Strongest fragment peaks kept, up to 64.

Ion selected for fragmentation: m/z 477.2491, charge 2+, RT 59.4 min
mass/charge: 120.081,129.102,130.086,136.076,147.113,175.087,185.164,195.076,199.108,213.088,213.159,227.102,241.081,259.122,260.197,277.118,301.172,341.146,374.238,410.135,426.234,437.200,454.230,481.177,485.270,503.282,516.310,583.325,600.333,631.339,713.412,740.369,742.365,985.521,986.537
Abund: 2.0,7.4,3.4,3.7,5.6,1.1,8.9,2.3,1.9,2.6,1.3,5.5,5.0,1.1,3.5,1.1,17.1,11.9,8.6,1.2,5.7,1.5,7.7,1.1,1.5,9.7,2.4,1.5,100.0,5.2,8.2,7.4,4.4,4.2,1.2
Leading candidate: [Gln->pyro-Glu]-QELPENLK
Confidence: almost certain, 99%
Modified residues: cyclisation to pyroglutamate on the N-terminus | Share of listed intensity explained: 71% | Protein match: Male fertility factor kl3 (kl-3, A8Y5B7) | Residues: 2063-2070 | Taxon: Drosophila melanogaster
Ion assignments:
- y1-18, 129.102
- y1-17, 130.086
- y1, 147.113
- int PE-28, 199.108
- a2, 213.088
- int PE, 227.102
- b2, 241.081
- y2, 260.197
- int PEN, 341.146
- y3, 374.238
- int LPEN, 454.230
- y4-18, 485.270
- y4, 503.282
- y5, 600.333
- y6, 713.412

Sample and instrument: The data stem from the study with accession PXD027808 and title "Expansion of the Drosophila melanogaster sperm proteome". The origin of the sample is Drosophila melanogaster. Experimental condition: strain: w1118; material: sperm from seminal vesicles; time: 7 days old; medium: cornmeal medium. Proteolysis was carried out with trypsin. These spectra were measured on Q Exactive.